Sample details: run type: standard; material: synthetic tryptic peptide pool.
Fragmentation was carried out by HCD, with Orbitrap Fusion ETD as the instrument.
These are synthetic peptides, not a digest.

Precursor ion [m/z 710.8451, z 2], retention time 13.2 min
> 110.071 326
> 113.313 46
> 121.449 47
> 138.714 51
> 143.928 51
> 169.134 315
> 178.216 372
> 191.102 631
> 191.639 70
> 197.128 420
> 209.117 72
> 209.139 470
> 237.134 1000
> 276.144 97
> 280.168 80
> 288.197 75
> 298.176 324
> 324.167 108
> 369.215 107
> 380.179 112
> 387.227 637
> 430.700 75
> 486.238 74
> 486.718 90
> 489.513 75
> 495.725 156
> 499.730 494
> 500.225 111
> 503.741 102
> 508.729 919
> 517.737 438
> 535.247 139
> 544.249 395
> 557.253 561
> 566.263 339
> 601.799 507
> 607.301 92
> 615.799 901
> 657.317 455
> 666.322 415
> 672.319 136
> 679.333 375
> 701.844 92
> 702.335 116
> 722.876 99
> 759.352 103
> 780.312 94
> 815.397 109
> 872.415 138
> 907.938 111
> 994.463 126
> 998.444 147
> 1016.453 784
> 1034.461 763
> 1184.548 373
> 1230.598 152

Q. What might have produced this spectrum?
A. HVSPNHSSSTPVTA [very high]

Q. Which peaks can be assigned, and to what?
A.
110.071,imm. H
169.134,int(PV-CO)
191.102,y2
197.128,int(PV)
209.139,a2
237.134,b2
280.168,int(TPV-H2O)
298.176,int(TPV)
324.167,b3
369.215,y4-H2O
380.179,b7²⁺
387.227,y4
508.729,b10-H2O²⁺
517.737,b10²⁺
557.253,b11-H2O²⁺
566.263,b11²⁺
615.799,b12²⁺
657.317,b13-H2O²⁺
666.322,b13²⁺
672.319,b6
701.844,parent-H2O²⁺
702.335,parent-NH3²⁺
759.352,b7
1016.453,b10-H2O
1034.461,b10
1184.548,y12
1230.598,b12

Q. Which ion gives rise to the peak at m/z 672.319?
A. The peak at m/z 672.319 comes from b6, that is, the first 6 residues (HVSPNH), charge 1+.

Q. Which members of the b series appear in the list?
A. b2, b3, b6, b7, b10, b11, b12 and b13.